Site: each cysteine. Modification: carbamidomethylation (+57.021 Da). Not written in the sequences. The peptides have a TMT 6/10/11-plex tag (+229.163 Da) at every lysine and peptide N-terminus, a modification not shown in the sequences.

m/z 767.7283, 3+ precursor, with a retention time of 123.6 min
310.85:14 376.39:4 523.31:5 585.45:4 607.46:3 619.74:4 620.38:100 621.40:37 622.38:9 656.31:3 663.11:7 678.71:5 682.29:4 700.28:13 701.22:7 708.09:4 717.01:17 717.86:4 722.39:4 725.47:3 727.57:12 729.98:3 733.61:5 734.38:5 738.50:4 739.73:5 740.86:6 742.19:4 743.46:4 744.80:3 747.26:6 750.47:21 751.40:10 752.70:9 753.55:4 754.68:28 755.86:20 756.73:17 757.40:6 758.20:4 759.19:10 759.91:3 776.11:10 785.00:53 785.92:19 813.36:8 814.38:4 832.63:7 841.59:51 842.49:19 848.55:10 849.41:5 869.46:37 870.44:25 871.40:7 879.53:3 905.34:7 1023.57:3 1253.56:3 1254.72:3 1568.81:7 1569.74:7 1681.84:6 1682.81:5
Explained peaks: y1+ (376.39), y2+ (523.31), y3+ (620.38), y3++ (310.85), y4+ (733.61), y5+ (848.55), y11++ (717.01), b3+ (607.46), b4+ (722.39), b5+ (869.46), b7+ (1023.57), b9+ (1253.56), b10++ (663.11), b11++ (727.57), b12+ (1568.81), b12++ (785.00), b13+ (1681.84), b13++ (841.59), b12-H2O++ (776.11), y3+ isotope (621.40), y5+ isotope (849.41), b5+ isotope (870.44), b12+ isotope (1569.74), b13+ isotope (1682.81)
Hits:
1. TLYDFPGN[+0.9840]DAEDLPFK - fairly confident, 95%
Modified residues: deamidation on N8
Calculated monoisotopic mass: 2300.1618 Da
Precursor error: +0.5 ppm
Backbone bonds with an ion: 11 of 15
Organism: Homo sapiens

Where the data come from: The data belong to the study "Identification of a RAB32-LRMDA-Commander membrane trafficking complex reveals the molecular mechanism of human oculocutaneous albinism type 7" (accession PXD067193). Source species: Homo sapiens. GFP-trap pulldowns from stably transduced cells; on-bead reduction, alkylation, trypsin digestion; TMT 10plex/TMTpro16 labelling, pooling, high-pH RP fractionation; nano-LC Orbitrap Fusion SPS-MS3 data-dependent acquisition; Proteome Discoverer quantification. The sample: material: GFP-trap pulldown from cultured cells; treatment: GFP-trap pull-down; method: TMT 10plex, high-pH fractionated, SPS-MS3, Proteome Discoverer result file. The proteins underwent trypsin digestion. Fragmented using CID. Expect fragment mass errors of up to 0.5 m/z.